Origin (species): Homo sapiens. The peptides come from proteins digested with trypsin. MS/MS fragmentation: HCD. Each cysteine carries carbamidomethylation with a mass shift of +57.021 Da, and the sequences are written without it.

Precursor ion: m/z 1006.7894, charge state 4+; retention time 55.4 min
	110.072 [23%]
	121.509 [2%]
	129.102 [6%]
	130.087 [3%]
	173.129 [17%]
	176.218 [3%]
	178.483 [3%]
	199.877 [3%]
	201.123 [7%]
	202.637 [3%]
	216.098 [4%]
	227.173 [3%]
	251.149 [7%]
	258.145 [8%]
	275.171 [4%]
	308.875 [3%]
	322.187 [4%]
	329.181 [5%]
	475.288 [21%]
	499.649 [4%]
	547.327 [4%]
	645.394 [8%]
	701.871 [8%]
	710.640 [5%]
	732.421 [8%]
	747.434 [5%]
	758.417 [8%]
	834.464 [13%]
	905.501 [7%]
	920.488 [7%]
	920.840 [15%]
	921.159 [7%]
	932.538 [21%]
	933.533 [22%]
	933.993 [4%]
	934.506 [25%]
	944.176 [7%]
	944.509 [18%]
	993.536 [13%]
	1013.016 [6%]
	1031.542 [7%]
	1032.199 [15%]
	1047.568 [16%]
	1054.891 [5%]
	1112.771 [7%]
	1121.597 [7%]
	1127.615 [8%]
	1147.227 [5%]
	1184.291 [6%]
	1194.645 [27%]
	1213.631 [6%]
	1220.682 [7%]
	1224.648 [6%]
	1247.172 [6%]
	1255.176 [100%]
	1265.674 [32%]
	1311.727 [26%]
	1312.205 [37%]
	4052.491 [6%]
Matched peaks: H immonium (110.072) | y1-H2O (129.102) | y1-NH3 (130.087) | a2 (173.129) | b2 (201.123) | int. LH (251.149) | y2-NH3 (258.145) | y2 (275.171) | int. LHA (322.187) | int. SLQ (329.181) | y4 (475.288) | y6 (645.394) | y13++ (701.871) | y7 (732.421) | y14++ (758.417) | b25+++ (920.488) | y9 (932.538) | y9 isotope (933.533) | b17++ (934.506) | b26+++ (944.176) | b26+++ isotope (944.509) | b28+++ (1031.542) | y10 (1047.568) | y11 (1194.645) | b23++ (1255.176) | y12 (1265.674) | b24++ (1311.727)
Ranked matches:
1) SINGLGQILETQRSRVDLSNVLDLHAFDSLSGISLQK (prob. 90%)
Modified residues: none
Formula: C174H291N51O58
Theoretical neutral mass: 4023.1389 Da
Precursor mass error: -2.6 ppm
Share of listed intensity explained: 66%
Observed mass: 4023.128 Da